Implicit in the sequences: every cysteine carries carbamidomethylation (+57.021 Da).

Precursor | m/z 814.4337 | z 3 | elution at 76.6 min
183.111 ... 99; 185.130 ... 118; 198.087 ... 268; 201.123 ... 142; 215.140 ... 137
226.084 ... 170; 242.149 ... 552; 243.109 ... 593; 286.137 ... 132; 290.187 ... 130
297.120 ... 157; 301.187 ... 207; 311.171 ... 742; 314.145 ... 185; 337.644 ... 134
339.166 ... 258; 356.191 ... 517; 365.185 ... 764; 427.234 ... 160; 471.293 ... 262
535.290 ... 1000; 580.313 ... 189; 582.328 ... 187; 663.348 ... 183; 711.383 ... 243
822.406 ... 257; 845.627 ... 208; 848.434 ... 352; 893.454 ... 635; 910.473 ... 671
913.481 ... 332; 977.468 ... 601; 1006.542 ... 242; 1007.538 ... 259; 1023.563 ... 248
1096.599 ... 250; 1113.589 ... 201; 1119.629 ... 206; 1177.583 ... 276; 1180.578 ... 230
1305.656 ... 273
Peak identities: 365.185 y3 +M[Oxidation]AK, 535.290 y5 +GL, 663.348 y6 +Q, 848.434 y8 +NA, 977.468 y9 +E, 1177.583 y11 +SL, 1305.656 y12 +Q, 243.109 b2 +QN, 356.191 b3 +I, 711.383 b6 +QLN, 910.473 b8 +QA, 1023.563 b9 +L, 201.123 y2-NH3, 301.187 y3-CH4SO, 471.293 y5-CH4SO, 1113.589 y11-CH4SO, 226.084 b2-NH3, 339.166 b3-NH3, 580.313 b5-NH3, 822.406 b7-NH3, 893.454 b8-NH3, 1006.542 b9-NH3, 1119.629 b10-NH3, 185.130 internal-AL, 242.149 internal-IQ, 314.145 internal-NQA, 1007.538 b9-NH3 M+1
Assignment: QNIQLNQALIQSLENAQGLM[Oxidation]AK
P(correct): 99%
Mods: oxidation on M20; Formula: C103H177N31O35S; Calculated monoisotopic mass: 2440.2744 Da; Precursor error: +2.0 ppm; Matched intensity: 75%; Backbone bonds with an ion: 12 of 21; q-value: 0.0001; Organism: Helicobacter pylori; Neutral mass: 2440.279 Da; Residues the ladder does not order: Q1-N2, Q4-N6, Q7-A8, S12-L13, N15-A16, G18-L19, M20-K22

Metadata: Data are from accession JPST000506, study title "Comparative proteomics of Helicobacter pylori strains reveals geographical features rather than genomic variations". The sample: organism: Helicobacter pylori. Proteolysis: trypsin.